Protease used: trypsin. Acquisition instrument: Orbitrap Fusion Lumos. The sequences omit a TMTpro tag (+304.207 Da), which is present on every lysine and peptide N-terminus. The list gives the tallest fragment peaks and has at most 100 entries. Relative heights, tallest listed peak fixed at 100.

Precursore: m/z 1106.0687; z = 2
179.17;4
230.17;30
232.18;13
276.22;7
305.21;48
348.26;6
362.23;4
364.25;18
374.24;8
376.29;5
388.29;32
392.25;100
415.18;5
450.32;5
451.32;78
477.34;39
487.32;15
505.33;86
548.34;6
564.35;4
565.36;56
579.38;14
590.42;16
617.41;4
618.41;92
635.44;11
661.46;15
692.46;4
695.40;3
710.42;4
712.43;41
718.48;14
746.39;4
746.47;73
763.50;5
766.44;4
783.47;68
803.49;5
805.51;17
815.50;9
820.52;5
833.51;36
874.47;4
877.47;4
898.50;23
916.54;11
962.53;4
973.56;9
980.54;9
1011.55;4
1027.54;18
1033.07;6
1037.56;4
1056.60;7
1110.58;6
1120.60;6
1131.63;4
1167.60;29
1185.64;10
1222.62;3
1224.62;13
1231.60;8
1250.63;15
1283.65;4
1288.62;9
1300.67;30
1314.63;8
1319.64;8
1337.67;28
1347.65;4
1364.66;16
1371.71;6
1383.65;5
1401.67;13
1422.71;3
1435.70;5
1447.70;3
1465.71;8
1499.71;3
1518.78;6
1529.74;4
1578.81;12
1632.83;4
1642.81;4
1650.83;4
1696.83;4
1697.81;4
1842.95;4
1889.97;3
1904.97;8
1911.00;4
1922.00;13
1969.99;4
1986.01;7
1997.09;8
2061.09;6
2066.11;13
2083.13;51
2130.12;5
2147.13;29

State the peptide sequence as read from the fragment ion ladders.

The neutral mass of the precursor (m/z 1106.0687, 2+) is 2210.123 Da.

Series: y; read from: C-terminus; start: water plus a proton (19.018):
y1 451.32: +432.30 = K(+304.21)
y2 565.36: +114.04 = N
y3 712.43: +147.07 = F
y4 783.47: +71.04 = A
y5 898.50: +115.03 = D
y6 1027.54: +129.04 = E
y8 1231.60: +204.06 = a gap (could be C + T, or G + M(+15.99), in either order)
MH+ - last y ion: 979.53 = a gap that this step does not resolve

The b series is read from the N-terminus and starts from a proton (1.007):
b1 392.25: +391.24 = S with the terminal +304.21
b2 505.33: +113.08 = L/I
b3 618.41: +113.08 = L/I
b4 746.47: +128.06 = Q
b5 833.51: +87.04 = S
b6 980.54: +147.03 = M(+15.99)
b7 1037.56: +57.02 = G
b(n) 1499.71: +462.15 = a gap that this step does not resolve
Delta mass, final b ion to full peptide (MH+ minus water): 693.41 = a gap that this step does not resolve

From b 1037.56, y 1027.54 and the neutral mass: 147.04 = M(+15.99)

We match the spectrum to SILQSM[Oxidation]GM[Oxidation]EDAFNK, calculated mass 2210.121 Da. The masses do not tell L from I, so that choice is not read from the ladders.

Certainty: 0.99
Identified fragments: cleaved tag at 305.21; a1+ at 364.25; b1+ at 392.25; y1+ at 451.32; a2+ at 477.34; b2-H2O+ at 487.32; b2+ at 505.33; y2-NH3+ at 548.34; y2+ at 565.36; a3+ at 590.42; b3+ at 618.41; y3-NH3+ at 695.40; y3+ at 712.43; a4+ at 718.48; b4+ at 746.47; y4-NH3+ at 766.44; y4+ at 783.47; a5+ at 805.51; b5-H2O+ at 815.50; b5+ at 833.51; y5+ at 898.50; b6-CH4SO+ at 916.54; b6-H2O+ at 962.53; b7-CH4SO+ at 973.56; b6+ at 980.54; y6+ at 1027.54; b7+ at 1037.56; y7-CH4SO+ at 1110.58; b8-CH4SO+ at 1120.60; y8-CH4SO+ at 1167.60; y8+ at 1231.60; y9-CH4SO+ at 1314.63; b10-CH4SO+ at 1364.66; y10-CH4SO+ at 1401.67; b11-CH4SO+ at 1435.70; b11+ at 1499.71; y12-CH4SO+ at 1642.81